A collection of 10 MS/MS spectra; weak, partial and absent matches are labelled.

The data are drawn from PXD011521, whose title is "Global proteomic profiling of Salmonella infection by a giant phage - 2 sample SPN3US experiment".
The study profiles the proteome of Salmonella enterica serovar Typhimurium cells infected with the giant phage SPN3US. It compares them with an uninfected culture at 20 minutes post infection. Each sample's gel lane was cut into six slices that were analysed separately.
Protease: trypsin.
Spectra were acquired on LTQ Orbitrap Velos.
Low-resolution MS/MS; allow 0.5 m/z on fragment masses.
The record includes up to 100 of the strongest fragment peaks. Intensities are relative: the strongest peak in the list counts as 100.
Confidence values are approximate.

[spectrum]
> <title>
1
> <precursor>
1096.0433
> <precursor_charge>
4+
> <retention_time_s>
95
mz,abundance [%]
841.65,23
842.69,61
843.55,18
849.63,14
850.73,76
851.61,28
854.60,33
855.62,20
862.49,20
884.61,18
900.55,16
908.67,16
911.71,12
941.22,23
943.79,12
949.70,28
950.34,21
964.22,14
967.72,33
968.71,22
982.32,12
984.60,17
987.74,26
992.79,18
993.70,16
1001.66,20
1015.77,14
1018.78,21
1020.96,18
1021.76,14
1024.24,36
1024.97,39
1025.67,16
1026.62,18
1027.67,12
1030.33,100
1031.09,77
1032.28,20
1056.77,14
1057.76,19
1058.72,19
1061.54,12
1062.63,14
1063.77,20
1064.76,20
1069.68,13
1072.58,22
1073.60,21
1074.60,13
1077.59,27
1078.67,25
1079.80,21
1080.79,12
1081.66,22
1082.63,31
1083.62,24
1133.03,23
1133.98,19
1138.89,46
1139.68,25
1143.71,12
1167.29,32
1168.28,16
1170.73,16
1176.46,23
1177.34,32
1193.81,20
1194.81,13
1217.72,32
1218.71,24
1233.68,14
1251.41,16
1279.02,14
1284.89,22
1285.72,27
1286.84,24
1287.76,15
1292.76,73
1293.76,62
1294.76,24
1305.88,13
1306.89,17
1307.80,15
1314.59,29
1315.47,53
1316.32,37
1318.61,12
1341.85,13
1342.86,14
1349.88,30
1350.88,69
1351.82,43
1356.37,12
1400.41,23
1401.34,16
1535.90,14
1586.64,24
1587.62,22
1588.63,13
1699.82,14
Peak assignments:
1292.76  y12
1293.76  y12 13C
1138.89  b30 3+
854.60  y8
967.72  y9
1167.29  b21 2+
1082.63  y10
1083.62  y10 13C
941.22  b17 2+
1072.58  b10
968.71  y9 13C
855.62  y8 13C
884.61  b16 2+
984.60  b18 2+
900.55  b8
1251.41  y22 2+
1143.71  b11
Best candidate: ERAPYAVIGDATEEQHLSLHDN(deam)HFDNQPIDLPLDVLLGK
Posterior probability: 0.20
Not ruled out: ERAPYAVIGDATEEQHLSLHDNHFDN(deam)QPIDLPLDVLLGK (0.15); ERAPYAVIGDATEEQHLSLHDNHFDNQ(deam)PIDLPLDVLLGK (0.15); ERAPYAVIGDATEEQHLSLHDNHFDNQPIDLPLDVLLGK picked at isotope +1 (0.10)

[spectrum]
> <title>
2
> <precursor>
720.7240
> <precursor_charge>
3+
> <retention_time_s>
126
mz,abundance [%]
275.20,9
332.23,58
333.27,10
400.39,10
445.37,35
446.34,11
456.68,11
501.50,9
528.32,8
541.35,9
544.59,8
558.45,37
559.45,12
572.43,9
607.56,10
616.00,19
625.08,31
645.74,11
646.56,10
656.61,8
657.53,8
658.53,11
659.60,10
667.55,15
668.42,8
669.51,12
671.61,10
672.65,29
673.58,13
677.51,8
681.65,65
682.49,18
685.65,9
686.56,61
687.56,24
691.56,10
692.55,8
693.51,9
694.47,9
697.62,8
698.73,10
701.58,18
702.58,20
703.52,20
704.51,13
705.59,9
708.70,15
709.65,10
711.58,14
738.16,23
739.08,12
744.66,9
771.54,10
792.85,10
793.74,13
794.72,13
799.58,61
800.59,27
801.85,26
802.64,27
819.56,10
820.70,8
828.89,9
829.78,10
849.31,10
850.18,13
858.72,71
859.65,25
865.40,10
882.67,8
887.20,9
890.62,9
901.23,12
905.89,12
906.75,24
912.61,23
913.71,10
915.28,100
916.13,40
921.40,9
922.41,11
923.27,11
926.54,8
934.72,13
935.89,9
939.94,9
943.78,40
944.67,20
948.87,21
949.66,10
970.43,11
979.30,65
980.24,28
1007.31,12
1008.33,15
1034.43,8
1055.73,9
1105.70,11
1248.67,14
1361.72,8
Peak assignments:
915.28  b16 2+
858.72  b15 2+
681.65  b12 2+
979.30  b18 2+
799.58  y8
686.56  y7
332.23  y4
943.78  b17 2+
558.45  y6
445.37  y5
625.08  b11 2+
800.59  y8 13C
687.56  y7 13C
738.16  b13 2+
912.61  y9
948.87  y18 2+
1248.67  b11
559.45  y6 13C
669.51  y7-NH3
446.34  y5 13C
913.71  y9 13C
275.20  y3
921.40  b8
541.35  y6-NH3
1055.73  y10
528.32  y10 2+
1361.72  b12
Best candidate: TYDIYHGALAE(me)LIQLLGAGK
Posterior probability: 0.90
PTMs: methylation on E11; Theoretical neutral mass: 2159.1627 Da; Precursor error: -5.8 ppm; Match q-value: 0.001

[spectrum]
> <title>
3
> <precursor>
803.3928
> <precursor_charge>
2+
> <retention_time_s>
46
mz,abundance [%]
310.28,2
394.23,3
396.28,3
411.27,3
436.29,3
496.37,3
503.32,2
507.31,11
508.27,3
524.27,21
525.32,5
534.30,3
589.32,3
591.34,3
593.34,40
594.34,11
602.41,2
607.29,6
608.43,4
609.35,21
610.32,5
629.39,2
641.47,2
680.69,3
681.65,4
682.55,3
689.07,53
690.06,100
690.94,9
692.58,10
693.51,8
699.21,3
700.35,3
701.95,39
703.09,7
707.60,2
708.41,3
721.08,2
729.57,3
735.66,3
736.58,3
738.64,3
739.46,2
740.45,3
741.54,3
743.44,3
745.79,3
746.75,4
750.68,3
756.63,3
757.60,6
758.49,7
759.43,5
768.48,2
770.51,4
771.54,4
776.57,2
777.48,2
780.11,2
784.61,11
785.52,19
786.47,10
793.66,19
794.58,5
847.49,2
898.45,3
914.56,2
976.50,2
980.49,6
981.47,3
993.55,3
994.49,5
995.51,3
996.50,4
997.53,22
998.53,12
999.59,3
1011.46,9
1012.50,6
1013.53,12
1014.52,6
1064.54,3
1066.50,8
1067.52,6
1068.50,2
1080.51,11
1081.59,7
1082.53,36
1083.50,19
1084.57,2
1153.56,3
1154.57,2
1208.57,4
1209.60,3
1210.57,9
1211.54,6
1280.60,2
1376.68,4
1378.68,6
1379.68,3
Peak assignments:
690.06  y13 2+
593.34  a7
1082.53  y9
997.53  b10
609.35  y5
524.27  b6
1083.50  y9 13C
998.53  b10 13C
507.31  b6-NH3
1210.57  y11
980.49  b10-NH3
1211.54  y11 13C
1378.68  y13
525.32  b6 13C
610.32  y5 13C
1379.68  y13 13C
396.28  b4
1153.56  y10
981.47  b10-NH3 13C
508.27  b6-NH3 13C
708.41  y6
591.34  y5-H2O
1064.54  y9-H2O
898.45  b9
310.28  y2
1154.57  y10 13C
Best candidate: INPAGAPNYVP(ox)GEYK
Posterior probability: 0.70

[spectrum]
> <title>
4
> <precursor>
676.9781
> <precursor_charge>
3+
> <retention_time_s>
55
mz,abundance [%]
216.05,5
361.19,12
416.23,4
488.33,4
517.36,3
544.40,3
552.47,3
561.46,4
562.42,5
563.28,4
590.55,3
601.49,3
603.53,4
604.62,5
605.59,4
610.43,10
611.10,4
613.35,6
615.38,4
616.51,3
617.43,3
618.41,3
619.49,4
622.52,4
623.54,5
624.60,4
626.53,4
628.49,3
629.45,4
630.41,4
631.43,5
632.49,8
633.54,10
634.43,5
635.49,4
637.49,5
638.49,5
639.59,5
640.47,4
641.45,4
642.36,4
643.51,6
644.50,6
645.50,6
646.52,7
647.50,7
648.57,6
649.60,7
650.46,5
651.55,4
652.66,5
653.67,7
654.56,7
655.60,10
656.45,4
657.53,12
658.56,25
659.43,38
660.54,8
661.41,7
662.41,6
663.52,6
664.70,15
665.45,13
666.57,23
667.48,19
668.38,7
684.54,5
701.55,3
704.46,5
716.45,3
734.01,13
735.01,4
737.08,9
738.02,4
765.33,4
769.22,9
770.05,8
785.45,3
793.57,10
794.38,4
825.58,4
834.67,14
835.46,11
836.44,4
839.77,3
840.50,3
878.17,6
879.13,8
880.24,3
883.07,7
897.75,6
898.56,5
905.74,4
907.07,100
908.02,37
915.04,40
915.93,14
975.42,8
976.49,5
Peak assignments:
907.07  y16 2+
834.67  b16 2+
734.01  y12 2+
361.19  y2
769.22  y13 2+
975.42  y8
976.49  y8 13C
216.05  b2
765.33  y6
Best candidate: SQGSMAVTYKPLSDSDWR picked at isotope +1
Posterior probability: 0.45
Not ruled out: SQ(deam)GSMAVTYKPLSDSDWR (0.05)
Either deamidation, or the instrument picked a heavier isotope.

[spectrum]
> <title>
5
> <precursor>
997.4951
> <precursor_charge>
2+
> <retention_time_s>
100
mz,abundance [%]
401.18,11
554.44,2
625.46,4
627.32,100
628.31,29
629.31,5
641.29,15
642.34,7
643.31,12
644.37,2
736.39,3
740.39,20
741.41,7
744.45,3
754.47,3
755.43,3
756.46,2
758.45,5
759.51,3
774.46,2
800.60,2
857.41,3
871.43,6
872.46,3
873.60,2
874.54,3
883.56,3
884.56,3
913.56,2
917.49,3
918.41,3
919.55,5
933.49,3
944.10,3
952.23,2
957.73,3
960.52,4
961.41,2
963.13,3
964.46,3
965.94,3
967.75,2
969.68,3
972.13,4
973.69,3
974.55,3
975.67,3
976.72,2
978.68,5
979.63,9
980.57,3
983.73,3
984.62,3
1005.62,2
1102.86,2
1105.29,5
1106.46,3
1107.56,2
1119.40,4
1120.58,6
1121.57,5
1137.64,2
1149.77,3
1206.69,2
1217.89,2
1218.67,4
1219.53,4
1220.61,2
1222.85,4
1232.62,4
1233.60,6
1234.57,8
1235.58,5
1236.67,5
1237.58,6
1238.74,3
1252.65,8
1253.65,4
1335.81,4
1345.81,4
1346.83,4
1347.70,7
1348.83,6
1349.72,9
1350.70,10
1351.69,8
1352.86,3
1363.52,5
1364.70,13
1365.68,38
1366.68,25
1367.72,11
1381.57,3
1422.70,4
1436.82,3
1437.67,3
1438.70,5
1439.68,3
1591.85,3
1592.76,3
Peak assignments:
627.32  b6-H2O
740.39  b7-H2O
643.31  y5
401.18  y3
1349.72  y11
1234.57  b11-H2O
1252.65  b11
758.45  b7
1218.67  y10-H2O
1119.40  b10-H2O
625.46  y5-H2O
1253.65  b11 13C
759.51  b7 13C
857.41  y7
644.37  y5 13C
1137.64  b10
Best candidate: VNKGDMLSM(diox)EDVLEILR
Posterior probability: 0.85
PTMs: dioxidation on M9; Theoretical neutral mass: 1992.9860 Da; Precursor error: -5.2 ppm; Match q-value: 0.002

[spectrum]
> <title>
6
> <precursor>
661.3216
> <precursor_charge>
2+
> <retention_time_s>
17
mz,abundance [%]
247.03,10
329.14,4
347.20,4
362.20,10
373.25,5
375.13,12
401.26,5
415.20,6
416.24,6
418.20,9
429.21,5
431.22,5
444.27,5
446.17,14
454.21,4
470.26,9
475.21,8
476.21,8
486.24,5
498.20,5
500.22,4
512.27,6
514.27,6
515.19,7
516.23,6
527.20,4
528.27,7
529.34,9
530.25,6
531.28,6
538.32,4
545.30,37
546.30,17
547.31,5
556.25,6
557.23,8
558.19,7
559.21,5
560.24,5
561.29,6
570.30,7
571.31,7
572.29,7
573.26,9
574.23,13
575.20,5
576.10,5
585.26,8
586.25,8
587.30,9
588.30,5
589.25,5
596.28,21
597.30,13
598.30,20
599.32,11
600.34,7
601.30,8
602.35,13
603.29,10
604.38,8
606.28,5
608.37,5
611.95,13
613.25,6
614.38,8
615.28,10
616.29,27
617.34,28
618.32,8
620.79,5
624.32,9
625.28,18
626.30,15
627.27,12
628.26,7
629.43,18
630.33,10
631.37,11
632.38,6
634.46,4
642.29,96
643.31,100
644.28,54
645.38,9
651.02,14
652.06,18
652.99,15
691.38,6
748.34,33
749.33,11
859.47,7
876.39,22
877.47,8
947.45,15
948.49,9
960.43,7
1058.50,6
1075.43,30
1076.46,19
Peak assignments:
748.34  y7
1075.43  y10
876.39  y8
1076.46  y10 13C
947.45  y9
446.17  b4
574.23  b5
611.95  y11 2+
375.13  b3
631.37  b6
749.33  y7 13C
362.20  y3
247.03  b2
587.30  y5-NH3
948.49  y9 13C
418.20  a4
586.25  y5-H2O
877.47  y8 13C
475.21  y4
557.23  b5-NH3
960.43  b9
859.47  y8-NH3
1058.50  y10-NH3
613.25  b6-H2O
556.25  b5-H2O
691.38  y6
429.21  b4-NH3
588.30  y5-NH3 13C
575.20  b5 13C
347.20  a3
Best candidate: VM(ox)QAQGSQ(deam)LTNK
Posterior probability: 0.90
PTMs: oxidation on M2 and deamidation on Q8; Theoretical neutral mass: 1320.6344 Da; Precursor error: -4.3 ppm; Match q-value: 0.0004

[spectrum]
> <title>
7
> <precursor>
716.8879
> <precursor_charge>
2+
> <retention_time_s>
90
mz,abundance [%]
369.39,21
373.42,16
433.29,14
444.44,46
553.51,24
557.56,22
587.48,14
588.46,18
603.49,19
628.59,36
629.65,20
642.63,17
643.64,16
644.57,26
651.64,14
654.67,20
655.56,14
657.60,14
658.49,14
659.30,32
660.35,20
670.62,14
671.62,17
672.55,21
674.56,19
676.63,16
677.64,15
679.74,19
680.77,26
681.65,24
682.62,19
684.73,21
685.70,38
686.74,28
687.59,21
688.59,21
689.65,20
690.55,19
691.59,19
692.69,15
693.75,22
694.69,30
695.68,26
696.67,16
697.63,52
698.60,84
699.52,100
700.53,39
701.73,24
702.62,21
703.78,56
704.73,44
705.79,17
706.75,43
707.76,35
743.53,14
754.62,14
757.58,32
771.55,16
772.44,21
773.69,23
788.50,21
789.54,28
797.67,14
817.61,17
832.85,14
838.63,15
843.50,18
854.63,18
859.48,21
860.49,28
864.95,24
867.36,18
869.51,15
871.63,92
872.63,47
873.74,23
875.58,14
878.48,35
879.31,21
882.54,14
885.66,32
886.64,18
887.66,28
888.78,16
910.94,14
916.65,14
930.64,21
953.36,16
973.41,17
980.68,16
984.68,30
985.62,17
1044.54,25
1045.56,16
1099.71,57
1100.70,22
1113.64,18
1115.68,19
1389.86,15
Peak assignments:
444.44  y8 2+
789.54  b6
860.49  b7
887.66  y8
644.57  y6
773.69  y7
772.44  b6-NH3
1115.68  y10
843.50  b7-NH3
888.78  y8 13C
373.42  y3
433.29  b3
Best candidate: (+26)-QYDINEAISLLK
Posterior probability: 0.35

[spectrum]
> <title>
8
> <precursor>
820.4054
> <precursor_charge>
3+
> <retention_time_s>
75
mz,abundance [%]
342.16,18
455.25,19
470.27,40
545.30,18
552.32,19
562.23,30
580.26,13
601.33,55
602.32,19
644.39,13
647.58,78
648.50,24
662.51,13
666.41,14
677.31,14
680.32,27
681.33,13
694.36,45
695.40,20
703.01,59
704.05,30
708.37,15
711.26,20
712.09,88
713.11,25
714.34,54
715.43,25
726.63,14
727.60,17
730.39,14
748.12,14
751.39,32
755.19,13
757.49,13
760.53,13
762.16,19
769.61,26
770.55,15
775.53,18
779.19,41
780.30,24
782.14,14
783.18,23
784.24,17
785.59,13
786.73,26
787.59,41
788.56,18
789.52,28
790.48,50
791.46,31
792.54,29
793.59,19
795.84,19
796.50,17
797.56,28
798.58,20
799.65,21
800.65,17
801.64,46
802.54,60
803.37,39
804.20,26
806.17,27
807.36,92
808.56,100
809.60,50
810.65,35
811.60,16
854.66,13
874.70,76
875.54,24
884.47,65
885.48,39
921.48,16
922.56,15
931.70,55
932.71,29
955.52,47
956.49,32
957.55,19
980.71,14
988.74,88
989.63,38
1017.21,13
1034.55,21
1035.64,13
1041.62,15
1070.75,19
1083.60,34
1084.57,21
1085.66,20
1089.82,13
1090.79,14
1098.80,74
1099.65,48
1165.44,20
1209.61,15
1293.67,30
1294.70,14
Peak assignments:
807.36  b15-H2O 2+ or b7-NH3
988.74  y18 2+
712.09  y13 2+
647.58  y12 2+
874.70  y16 2+
1098.80  y20 2+
884.47  y8
931.70  y17 2+
601.33  y5
714.34  y6
955.52  y9
470.27  y4
885.48  y8 13C
1083.60  y10
956.49  y9 13C
1293.67  y12
769.61  y14 2+
715.43  y6 13C
1084.57  y10 13C
1165.44  b10
711.26  b6
455.25  a4
602.32  y5 13C
921.48  b8
1294.70  y12 13C
580.26  b5-NH3
Best candidate: VYGYNNIPDEPIQAGLIMGTHR picked at isotope +1
Posterior probability: 0.85
PTMs: none; Theoretical neutral mass: 2457.2111 Da

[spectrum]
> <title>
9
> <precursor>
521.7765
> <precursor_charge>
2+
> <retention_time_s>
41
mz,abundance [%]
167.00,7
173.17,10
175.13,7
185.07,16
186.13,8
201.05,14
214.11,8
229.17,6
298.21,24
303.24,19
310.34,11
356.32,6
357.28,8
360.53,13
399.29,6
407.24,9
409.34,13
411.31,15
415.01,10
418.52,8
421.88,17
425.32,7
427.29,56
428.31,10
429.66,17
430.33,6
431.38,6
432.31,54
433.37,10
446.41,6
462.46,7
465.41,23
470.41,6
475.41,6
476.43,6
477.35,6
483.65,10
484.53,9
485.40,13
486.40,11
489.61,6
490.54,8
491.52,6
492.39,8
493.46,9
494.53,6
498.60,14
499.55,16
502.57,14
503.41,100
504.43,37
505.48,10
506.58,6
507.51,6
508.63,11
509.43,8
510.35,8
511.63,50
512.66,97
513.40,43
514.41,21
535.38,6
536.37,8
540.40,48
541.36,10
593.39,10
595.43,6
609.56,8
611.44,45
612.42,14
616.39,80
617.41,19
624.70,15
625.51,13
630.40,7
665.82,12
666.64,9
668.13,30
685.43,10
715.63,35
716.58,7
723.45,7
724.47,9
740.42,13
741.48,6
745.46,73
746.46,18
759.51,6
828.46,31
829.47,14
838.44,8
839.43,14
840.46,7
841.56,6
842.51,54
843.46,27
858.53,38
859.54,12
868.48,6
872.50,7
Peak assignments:
503.41  y4
512.66  prec-H2O 2+
616.39  y5
745.46  y6
427.29  b4
432.31  y3
540.40  b5
611.44  b6
858.53  y7
504.43  y4 13C
298.21  b3
465.41  y8 2+
303.24  y2
617.41  y5 13C
746.46  y6 13C
185.07  b2
612.42  b6 13C
740.42  b7
409.34  b4-H2O
859.54  y7 13C
428.31  b4 13C
433.37  y3 13C
541.36  b5 13C
593.39  b6-H2O
175.13  y1
741.48  b7 13C
868.48  b8
399.29  a4
Best candidate: (ac)-AALELAEQR
Posterior probability: 0.90
PTMs: acetylation on the N-terminus; Theoretical neutral mass: 1041.5455 Da; Precursor error: -6.7 ppm; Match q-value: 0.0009

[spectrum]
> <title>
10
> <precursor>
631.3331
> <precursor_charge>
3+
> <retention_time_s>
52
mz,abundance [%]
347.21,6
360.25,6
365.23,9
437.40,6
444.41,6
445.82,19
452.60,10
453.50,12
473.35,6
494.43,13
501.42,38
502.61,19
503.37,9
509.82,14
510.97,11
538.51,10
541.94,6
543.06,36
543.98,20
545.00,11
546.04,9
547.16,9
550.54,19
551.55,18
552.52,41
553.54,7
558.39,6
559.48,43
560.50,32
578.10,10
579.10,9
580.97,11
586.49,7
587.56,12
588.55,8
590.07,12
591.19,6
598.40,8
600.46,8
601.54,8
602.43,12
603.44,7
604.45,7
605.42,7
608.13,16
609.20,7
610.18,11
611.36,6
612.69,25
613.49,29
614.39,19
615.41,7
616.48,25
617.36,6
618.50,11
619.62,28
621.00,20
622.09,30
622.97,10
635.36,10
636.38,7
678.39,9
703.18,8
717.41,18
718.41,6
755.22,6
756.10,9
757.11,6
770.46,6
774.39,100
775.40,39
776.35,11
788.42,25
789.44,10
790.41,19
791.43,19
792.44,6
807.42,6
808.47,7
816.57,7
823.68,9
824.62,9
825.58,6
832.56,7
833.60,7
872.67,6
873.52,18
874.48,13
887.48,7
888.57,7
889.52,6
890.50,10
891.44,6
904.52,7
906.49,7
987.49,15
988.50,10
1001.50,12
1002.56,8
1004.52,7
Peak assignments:
774.39  b7-NH3
552.52  b10 2+
775.40  b7-NH3 13C
445.82  b8 2+
608.13  y11 2+
580.97  b11 2+
890.50  b8
678.39  b6
365.23  b3
1004.52  b9
891.44  b8 13C
347.21  b3-H2O
Best candidate: VKHPSEIVNVGDEIT(fo)VK
Posterior probability: 0.85
PTMs: formylation on T15; Theoretical neutral mass: 1891.0051 Da; Precursor error: -14.6 ppm; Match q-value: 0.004